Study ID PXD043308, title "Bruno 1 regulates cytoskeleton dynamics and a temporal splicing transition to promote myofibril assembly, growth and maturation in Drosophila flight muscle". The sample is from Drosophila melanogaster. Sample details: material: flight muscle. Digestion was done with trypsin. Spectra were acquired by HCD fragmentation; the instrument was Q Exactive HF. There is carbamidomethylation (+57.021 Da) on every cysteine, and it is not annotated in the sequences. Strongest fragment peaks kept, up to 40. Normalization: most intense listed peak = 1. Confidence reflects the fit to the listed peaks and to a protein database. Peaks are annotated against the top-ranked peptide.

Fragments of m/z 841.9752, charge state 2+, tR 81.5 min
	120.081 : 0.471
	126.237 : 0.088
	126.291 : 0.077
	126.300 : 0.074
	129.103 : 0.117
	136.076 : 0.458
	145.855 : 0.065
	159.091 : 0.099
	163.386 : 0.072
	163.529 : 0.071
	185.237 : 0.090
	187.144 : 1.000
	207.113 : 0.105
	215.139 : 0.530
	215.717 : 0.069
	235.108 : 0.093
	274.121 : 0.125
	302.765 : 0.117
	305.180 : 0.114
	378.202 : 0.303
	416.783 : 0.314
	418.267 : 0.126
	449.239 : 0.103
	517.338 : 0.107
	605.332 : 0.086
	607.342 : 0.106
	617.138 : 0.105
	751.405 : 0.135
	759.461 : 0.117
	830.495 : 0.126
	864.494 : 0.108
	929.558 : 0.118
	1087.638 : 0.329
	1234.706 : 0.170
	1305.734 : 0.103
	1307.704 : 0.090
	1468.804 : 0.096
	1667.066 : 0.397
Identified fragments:
| m/z | ion |
|---|---|
| 305.180 | y(3) +GTK |
| 418.267 | y(4) +L |
| 517.338 | y(5) +V |
| 759.461 | y(7) +LE |
| 830.495 | y(8) +A |
| 929.558 | y(9) +V |
| 1087.638 | y(11) +GT |
| 1234.706 | y(12) +F |
| 1305.734 | y(13) +A |
| 1468.804 | y(14) +Y |
| 215.139 | b(2) +TI |
| 378.202 | b(3) +Y |
| 449.239 | b(4) +A |
| 129.103 | y(1)-H2O |
| 187.144 | a(2) |
| 207.113 | int YA-CO |
| 235.108 | int YA |
| 120.081 | Imm-F |
| 136.076 | Imm-Y |
ID: TIYAFGTVALEVLGTK
How sure: firm
PTMs: none
Calculated mass: 1681.9291 Da
Mass error: +4.0 ppm
Cleavages seen: 10 of 15
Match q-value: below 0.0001
Protein: Titin (sls, Q9I7U4)
Taxon: Drosophila melanogaster
Observed mass: 1681.936 Da